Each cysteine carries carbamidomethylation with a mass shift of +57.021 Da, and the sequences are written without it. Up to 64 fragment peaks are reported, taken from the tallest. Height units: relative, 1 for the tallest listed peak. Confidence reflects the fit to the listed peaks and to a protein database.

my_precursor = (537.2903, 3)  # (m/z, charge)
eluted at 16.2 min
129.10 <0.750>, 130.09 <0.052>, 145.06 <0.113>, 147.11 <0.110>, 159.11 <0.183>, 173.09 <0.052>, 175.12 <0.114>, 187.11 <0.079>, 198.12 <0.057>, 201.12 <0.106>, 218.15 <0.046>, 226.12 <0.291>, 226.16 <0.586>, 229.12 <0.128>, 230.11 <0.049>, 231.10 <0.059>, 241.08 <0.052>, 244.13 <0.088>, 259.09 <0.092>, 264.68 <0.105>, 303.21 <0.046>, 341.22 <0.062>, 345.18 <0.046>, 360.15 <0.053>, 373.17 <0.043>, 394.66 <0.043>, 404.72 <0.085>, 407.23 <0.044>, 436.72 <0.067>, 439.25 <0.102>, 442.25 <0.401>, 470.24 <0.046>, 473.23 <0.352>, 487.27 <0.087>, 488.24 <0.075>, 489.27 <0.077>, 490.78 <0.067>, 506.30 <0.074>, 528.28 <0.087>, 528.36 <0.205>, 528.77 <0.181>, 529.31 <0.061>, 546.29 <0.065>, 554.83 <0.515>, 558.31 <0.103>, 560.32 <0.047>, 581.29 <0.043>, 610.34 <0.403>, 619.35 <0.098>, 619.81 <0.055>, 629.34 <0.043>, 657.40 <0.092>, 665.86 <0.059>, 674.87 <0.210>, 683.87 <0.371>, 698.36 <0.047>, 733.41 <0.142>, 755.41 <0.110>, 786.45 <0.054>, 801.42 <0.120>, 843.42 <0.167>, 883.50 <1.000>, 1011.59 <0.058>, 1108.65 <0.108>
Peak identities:
ion	m/z
y_1-H2O	129.10
y_1-NH3	130.09
b_2	145.06
y_1	147.11
int SV-CO	159.11
int SV	187.11
int VE-CO	201.12
b_3-H2O	226.12
int PK	226.16
int VE	229.12
int EE-CO	231.10
int EE-H2O	241.08
b_3	244.13
int EE	259.09
y_4++	264.68
y_2	303.21
a_4	345.18
b_4	373.17
y_7++	442.25
y_12+++	489.27
y_8++	506.30
y_4	528.36
y_9++	554.83
int PKPEE	581.29
y_10-H2O++	610.34
y_10++	619.35
y_5	657.40
y_11-H2O++	674.87
y_11++	683.87
y_12++	733.41
y_6	786.45
y_7	883.50
y_8	1011.59
y_9	1108.65
Assignment: GSVEEPKPEEPKRK 0.99
Mods: none; Precursor mass error: +1.2 ppm; Cleavages seen: 11 of 13; Species: Homo sapiens; Precursor neutral mass: 1608.849 Da; Order not fixed by the main ion series: G1-S2, P11-K12

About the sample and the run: Organism: Homo sapiens. Conditions of this sample: clinical group: histologically normal; time: fetal; material: gut; extract: basic reversed-phase peptide fractionation; method: basic reversed-phase fractionation, LTQ Orbitrap Elite; fraction: 02. The proteins were cleaved with trypsin. These are HCD spectra.